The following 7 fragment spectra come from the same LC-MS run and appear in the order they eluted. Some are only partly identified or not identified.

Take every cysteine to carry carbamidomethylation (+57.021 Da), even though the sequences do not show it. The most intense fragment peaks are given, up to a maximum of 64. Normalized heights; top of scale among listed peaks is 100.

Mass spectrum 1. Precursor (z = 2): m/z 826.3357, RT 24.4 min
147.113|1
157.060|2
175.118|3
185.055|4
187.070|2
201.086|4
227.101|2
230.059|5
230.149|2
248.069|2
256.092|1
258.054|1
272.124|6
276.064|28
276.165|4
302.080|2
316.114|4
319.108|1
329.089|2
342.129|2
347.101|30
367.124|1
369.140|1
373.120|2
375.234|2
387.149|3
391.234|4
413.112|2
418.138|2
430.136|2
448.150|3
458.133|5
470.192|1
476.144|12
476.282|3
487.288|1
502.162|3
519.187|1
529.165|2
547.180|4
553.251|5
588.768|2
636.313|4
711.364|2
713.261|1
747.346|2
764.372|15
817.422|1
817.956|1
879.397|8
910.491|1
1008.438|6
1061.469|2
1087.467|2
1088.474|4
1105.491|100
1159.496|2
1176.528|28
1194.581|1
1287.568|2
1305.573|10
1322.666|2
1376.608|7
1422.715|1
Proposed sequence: no reliable match
Observed mass: 1650.657 Da

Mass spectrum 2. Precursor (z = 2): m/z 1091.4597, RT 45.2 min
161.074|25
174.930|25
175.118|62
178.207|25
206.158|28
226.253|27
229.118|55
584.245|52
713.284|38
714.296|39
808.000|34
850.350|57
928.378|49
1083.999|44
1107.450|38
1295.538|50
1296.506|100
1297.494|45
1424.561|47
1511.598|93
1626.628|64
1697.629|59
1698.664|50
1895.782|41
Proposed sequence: IDVSAADSQGMEQHEYMDR, 90%
Modifications: none | Monoisotopic mass: 2180.9103 Da | Error: -2.5 ppm | Bond coverage: 6 of 18 | From protein: Ragulator complex protein LAMTOR1 (LAMTOR1, Q6IAA8) | Observed mass: 2180.905 Da | Cleavage: one end was not made by the enzyme
Marked peaks: y1 175.118, y4 584.245, y5 713.284, y6 850.350, y8 1107.450, b2 229.118

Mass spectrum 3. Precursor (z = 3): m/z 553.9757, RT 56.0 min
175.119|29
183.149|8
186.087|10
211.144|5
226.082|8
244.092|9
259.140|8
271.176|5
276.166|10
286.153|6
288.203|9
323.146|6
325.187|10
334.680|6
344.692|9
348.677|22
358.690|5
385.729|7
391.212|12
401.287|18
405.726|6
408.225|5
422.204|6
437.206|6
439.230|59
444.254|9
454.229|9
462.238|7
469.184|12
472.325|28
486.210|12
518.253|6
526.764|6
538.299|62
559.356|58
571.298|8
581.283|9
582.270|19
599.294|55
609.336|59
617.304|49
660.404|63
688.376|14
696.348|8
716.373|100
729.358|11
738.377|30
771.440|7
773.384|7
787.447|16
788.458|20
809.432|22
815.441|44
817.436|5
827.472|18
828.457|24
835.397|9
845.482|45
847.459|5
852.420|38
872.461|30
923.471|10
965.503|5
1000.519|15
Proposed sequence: YARPEVVGQTSALLR, 99%
Modifications: none | Monoisotopic mass: 1658.9104 Da | Error: -3.1 ppm | Bond coverage: 11 of 14 | From protein: Retinol-binding protein 3 (RBP3, P10745) | Observed mass: 1658.905 Da | Cleavage: one end was not made by the enzyme
Marked peaks: y1 175.119, y2 288.203, y3 401.287, y4 472.325, y5 559.356, y6 660.404, y7 788.458, y8 845.482, b3 391.212, b5 617.304, b6 716.373, b6++ 358.690, b7 815.441, b7++ 408.225, b8 872.461, b9 1000.519, y2-NH3 271.176, y7-NH3 771.440, y7-H2O++ 385.729, y8-H2O 827.472, y8-NH3 828.457, b5-H2O 599.294, a6 688.376, a7 787.447, int GQ 186.087

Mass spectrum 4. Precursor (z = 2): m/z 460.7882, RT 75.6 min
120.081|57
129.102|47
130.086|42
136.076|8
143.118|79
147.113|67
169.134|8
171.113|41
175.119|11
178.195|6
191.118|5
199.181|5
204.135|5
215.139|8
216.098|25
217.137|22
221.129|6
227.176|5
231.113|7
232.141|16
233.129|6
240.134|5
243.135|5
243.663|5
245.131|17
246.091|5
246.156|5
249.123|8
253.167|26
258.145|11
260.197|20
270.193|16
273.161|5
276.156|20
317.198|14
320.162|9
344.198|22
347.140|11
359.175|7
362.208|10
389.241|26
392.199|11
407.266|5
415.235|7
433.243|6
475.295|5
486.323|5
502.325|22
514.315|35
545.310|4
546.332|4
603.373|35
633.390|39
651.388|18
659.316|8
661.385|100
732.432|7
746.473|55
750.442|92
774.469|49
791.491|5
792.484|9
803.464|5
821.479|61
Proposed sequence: IRPFFLK, 90%
Modifications: none | Monoisotopic mass: 919.5644 Da | Error: -2.7 ppm | Bond coverage: 4 of 6 | From protein: Receptor expression-enhancing protein 5 (REEP5, Q00765) | Observed mass: 919.562 Da | Cleavage: one end was not made by the enzyme
Marked peaks: y1 147.113, y2 260.197, y3 407.266, y5 651.388, b2 270.193, b4 514.315, b5 661.385, b6 774.469, y1-H2O 129.102, y1-NH3 130.086, b2-NH3 253.167, a4 486.323, a5 633.390, a6 746.473, int PFF 392.199, imm(F) 120.081

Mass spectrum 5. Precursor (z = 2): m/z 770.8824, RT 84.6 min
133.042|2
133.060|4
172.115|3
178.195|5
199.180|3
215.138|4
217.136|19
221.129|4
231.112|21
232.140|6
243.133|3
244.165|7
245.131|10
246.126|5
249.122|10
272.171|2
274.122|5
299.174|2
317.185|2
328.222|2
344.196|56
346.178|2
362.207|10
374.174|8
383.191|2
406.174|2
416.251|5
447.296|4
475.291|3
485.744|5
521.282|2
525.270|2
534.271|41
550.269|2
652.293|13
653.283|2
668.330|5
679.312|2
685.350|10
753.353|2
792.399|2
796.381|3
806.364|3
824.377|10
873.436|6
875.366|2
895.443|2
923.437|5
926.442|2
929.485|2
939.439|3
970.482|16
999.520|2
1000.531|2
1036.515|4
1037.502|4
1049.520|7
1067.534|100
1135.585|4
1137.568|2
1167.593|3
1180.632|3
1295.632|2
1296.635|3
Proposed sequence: MLELQNGHIVCLN, 85%
Modifications: only the fixed ones | Monoisotopic mass: 1539.7538 Da | Error: -2.3 ppm | Bond coverage: 8 of 12 | From protein: Short-chain dehydrogenase/reductase 3 (DHRS3, O75911) | Observed mass: 1539.750 Da | Cleavage: one end was not made by the enzyme
Marked peaks: y1 133.060, y3 406.174, y8 926.442, y10 1167.593, y11 1296.635, b2 245.131, b3 374.174, b8 923.437, b9 1036.515, b10 1135.585, b11 1295.632, a2 217.136, a3 346.178, a8 895.443, imm(C(cam)) 133.042

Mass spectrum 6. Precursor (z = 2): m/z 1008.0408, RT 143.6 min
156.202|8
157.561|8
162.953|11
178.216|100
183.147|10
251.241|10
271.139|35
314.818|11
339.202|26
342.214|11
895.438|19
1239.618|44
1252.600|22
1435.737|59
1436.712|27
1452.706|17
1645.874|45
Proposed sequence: GVNVPIPVPLPMFSFTGSR, 60%
Observed mass: 2014.067 Da
Marked peaks: y11 1239.618, y13 1435.737, y15 1645.874, b3 271.139

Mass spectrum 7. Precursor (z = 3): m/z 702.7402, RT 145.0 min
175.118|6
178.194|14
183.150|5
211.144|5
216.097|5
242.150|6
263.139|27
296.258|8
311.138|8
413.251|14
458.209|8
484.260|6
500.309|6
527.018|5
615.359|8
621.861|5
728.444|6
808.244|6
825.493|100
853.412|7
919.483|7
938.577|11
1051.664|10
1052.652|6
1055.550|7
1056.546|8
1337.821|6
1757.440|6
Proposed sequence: NTMGPIGVTLALLPLLQQAR, 90%
Modifications: none | Monoisotopic mass: 2105.2031 Da | Error: -2.0 ppm | Bond coverage: 7 of 19 | From protein: Retinol dehydrogenase 5 (RDH5, Q92781) | Observed mass: 2105.199 Da | Cleavage: one end was not made by the enzyme
Marked peaks: y1 175.118, y5 615.359, y6 728.444, y7 825.493, y7++ 413.251, y8 938.577, y9 1051.664, b2 216.097, b11 1055.550, y4-H2O 484.260, b9-H2O 853.412, int PI-CO 183.150, int PI 211.144, int LQ 242.150, b11 M+1 1056.546

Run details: Taxonomy: Homo sapiens. Conditions of this sample: material: retinal pigment epithelium, organelle-enriched fraction; clinical group: early AMD (Minnesota Grading System stage 2). Digestion protease: trypsin. Instrument for these spectra: Orbitrap Fusion Lumos.